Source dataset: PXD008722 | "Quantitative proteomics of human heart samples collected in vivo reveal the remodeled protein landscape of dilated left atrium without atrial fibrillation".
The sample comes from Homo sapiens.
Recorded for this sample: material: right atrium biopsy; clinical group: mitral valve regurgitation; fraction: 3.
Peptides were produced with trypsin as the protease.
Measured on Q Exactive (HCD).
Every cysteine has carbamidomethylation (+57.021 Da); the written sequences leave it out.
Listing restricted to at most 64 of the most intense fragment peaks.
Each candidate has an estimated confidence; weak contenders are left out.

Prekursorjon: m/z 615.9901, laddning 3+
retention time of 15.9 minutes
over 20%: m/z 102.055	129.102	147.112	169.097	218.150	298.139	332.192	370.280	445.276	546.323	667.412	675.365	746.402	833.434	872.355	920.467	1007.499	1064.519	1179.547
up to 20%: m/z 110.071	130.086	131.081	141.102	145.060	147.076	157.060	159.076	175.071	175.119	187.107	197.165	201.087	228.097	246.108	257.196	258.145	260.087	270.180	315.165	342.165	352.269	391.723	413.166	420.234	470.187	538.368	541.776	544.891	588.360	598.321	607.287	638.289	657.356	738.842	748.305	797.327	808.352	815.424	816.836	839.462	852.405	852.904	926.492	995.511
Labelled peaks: 675.365 y6+, 746.402 y7+, 833.434 y8+, 129.102 b2++, 546.323 y5+, 920.467 y9+, 370.280 b3+, 332.192 y3+, 445.276 y4+, 1064.519 y11+, 298.139 int(PAE), 667.412 b6+, 147.112 y1+, 102.055 imm(E), 1007.499 y10+, 169.097 int(PA), 1179.547 y12+, 218.150 y2+, 738.842 y15++, 926.492 b9+, 657.356 y6-H2O+, 391.723 b7++, 839.462 b8+, 315.165 y3-NH3+, 130.086 y1-NH3+, 413.166 int(PAEN(+0.98)), 141.102 int(PA-CO), 541.776 b11-H2O++, 201.087 int(AE), 228.097 int(SSA-H2O), 157.060 int(SS-H2O), 131.081 int(SA-CO), 352.269 b3-H2O+, 147.076 int(SS-CO), 175.071 int(SS), 815.424 y8-H2O+, 145.060 int(GS), 159.076 int(SA), 538.368 b5+, 257.196 b2+, 420.234 b8++, 246.108 int(SSA), 995.511 b10-H2O+, 470.187 int(PAEN(+0.98)G), 260.087 int(N(+0.98)GS)
First choice: KKLPAEN(+0.98)GSSSAETLNAK, firm, 99%
Chemical formula: C77H132N22O30; Theoretical neutral mass: 1844.9480 Da; Error: +0.3 ppm; Matched intensity: 83%; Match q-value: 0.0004; Protein match: Myosin light chain kinase, smooth muscle (MYLK, Q15746); Protein positions: 989-1006; Residues whose order the peaks leave open: P4-A5